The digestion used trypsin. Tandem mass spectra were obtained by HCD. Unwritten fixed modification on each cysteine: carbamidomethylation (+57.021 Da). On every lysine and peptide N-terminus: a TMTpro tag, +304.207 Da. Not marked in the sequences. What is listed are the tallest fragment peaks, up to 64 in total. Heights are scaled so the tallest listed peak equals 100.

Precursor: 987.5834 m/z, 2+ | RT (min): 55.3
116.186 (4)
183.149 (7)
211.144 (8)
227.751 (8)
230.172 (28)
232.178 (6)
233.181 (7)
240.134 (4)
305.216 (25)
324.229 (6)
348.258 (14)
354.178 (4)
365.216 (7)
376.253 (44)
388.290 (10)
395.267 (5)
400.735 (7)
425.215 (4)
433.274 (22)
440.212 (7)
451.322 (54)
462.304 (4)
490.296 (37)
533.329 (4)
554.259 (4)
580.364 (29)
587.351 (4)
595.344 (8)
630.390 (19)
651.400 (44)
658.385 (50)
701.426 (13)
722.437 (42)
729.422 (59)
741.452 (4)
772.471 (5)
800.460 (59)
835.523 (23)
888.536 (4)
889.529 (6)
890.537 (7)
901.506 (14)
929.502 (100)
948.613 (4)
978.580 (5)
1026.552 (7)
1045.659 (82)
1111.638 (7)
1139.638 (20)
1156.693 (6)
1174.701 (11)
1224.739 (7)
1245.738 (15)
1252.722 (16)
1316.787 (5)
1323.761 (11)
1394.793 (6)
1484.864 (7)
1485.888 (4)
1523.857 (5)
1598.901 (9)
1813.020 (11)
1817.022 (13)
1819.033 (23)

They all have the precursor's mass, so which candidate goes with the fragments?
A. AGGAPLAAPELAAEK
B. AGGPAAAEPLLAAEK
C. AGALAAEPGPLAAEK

(B)
Per candidate, the matched b and y ions number 17 for A, 25 for B and 13 for C.

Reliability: 99%
Fragment assignments: 929.502 b8+, 1045.659 y7+, 729.422 b6+, 800.460 b7+, 451.322 y1+, 658.385 b5+, 651.400 y3+, 376.253 b1+, 722.437 y4+, 490.296 b3+, 580.364 y2+, 305.216 tag ion, 835.523 y5+, 433.274 b2+, 1139.638 b10+, 630.390 a5+, 1252.722 b11+, 1245.738 y9+, 901.506 a8+, 348.258 a1+, 701.426 a6+, 1323.761 b12+, 1174.701 y8+, 1598.901 y14+, 211.144 int(PL), 595.344 int(PLLAAE), 1026.552 b9+, 183.149 int(PL-CO), 1111.638 a10+, 440.212 int(PAAAE), 1484.864 y12+, 1156.693 y8-H2O+, 324.229 int(PLL), 1394.793 b13+, 395.267 int(PLLA), 1316.787 y10+, 978.580 prec-H2O++, 948.613 y6+, 240.134 int(PAA), 462.304 a3+, 587.351 b4+